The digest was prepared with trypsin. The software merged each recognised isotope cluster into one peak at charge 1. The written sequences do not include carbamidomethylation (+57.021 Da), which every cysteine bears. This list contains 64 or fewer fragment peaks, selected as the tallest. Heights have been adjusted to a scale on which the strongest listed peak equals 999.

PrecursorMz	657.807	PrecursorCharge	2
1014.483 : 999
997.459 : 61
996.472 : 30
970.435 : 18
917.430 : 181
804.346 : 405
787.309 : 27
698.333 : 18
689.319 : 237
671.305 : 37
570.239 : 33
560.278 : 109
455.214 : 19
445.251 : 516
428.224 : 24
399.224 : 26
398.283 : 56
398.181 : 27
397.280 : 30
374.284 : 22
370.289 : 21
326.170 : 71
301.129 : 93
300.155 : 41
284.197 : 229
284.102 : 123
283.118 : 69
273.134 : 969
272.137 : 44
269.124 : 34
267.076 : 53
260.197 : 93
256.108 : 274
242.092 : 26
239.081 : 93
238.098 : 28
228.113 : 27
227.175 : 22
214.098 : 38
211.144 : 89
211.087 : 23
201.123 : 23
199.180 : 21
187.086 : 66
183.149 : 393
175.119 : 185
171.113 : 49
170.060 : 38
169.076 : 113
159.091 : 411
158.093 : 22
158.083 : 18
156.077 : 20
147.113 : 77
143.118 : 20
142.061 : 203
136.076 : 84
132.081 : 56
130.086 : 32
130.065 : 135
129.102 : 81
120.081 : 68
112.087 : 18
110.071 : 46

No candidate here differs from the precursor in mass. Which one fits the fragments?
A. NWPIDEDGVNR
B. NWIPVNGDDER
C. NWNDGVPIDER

Answer: A

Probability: 99%
Identified fragments:
y9+: 1014.483
a2+: 273.134
y4+: 445.251
Imm-W: 159.091
y7+: 804.346
int(PI-CO): 183.149
y6+: 689.319
y1+: 175.119
y8+: 917.430
b2-NH3+: 284.102
y5+: 560.278
b2+: 301.129
int(PI): 211.144
int(PID): 326.170
b2-H2O+: 283.118
y9-NH3+: 997.459
y2-NH3+: 272.137
y6-H2O+: 671.305
int(PIDED): 570.239
y9-H2O+: 996.472
b3+: 398.181
y4-NH3+: 428.224
y1-NH3+: 158.093
int(PIDE): 455.214
Imm-R-NH3: 112.087